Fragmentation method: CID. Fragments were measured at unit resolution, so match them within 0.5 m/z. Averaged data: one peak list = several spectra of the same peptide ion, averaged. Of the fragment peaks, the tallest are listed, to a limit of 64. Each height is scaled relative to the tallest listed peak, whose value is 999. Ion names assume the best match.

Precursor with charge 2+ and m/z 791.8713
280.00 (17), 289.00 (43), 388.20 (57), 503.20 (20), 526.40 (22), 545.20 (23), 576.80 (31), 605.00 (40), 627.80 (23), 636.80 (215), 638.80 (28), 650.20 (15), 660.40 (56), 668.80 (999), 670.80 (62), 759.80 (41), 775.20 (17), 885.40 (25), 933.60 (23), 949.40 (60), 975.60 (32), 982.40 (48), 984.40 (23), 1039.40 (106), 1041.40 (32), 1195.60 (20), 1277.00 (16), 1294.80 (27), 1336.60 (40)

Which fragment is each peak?
y4 388.20; y5 +D 503.20; y6 +M(+15.99) 650.20; y9 +GQM(+15.99) 982.40; y10 +G 1039.40; y11^2 +L 576.80; y13 +PS 1336.60; y13^2 668.80; b9 933.60; b11 +M(+15.99)D 1195.60; b5-18 526.40

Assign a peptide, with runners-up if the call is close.
FVPSLGGQM(+15.99)M(+15.99)DVGGR
Posterior probability: 99%
Other candidates: nothing close

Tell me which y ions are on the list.
y4, y5, y6, y9, y10, y11 and y13.

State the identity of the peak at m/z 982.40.
Peak m/z 982.40 -> y9: the last 9 residues (GQMMDVGGR), charge 1+.

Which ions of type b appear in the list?
b9 and b11.

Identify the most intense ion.
The peak at m/z 668.80 belongs to y13^2, i.e. the last 13 residues (PSLGGQMMDVGGR), charge 2+.